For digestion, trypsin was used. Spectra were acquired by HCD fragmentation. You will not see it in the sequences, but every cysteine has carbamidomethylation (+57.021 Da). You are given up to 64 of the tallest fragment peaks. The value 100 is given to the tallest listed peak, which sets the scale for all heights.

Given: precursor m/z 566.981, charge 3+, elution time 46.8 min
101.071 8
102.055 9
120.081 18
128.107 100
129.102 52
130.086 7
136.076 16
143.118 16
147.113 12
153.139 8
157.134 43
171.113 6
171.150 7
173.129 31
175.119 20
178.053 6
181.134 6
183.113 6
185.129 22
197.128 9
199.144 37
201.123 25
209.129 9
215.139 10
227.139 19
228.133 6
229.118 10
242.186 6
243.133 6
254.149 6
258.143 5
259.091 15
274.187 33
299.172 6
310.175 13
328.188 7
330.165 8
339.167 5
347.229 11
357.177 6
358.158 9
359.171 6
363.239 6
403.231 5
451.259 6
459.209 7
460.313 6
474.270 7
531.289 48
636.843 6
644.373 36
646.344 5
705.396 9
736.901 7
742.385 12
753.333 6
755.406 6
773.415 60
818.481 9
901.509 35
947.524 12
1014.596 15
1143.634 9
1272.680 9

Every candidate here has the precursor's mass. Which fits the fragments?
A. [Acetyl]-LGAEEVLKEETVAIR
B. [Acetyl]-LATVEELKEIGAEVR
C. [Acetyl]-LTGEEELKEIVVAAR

Best fit: B

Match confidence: confident
Matched peaks: 102.055: imm(E), 128.107: a1, 143.118: internal IG-CO, 171.113: internal IG, 173.129: internal TV-CO, 175.119: y1, 183.113: internal TV-H2O, 199.144: a2, 201.123: internal TV, 209.129: b2-H2O, 215.139: internal EL-CO, 227.139: b2, 229.118: internal VE, 242.186: internal LK, 243.133: internal EL, 258.143: internal KE, 259.091: internal EE, 274.187: y2, 310.175: b3-H2O, 328.188: b3, 330.165: internal TVE, 357.177: internal GAEV, 403.231: y3, 451.259: y8 2+, 459.209: internal TVEE, 474.270: y4, 531.289: y5, 636.843: y11 2+, 644.373: y6, 736.901: y13 2+, 755.406: y7-H2O, 773.415: y7, 901.509: y8, 1014.596: y9, 1143.634: y10, 1272.680: y11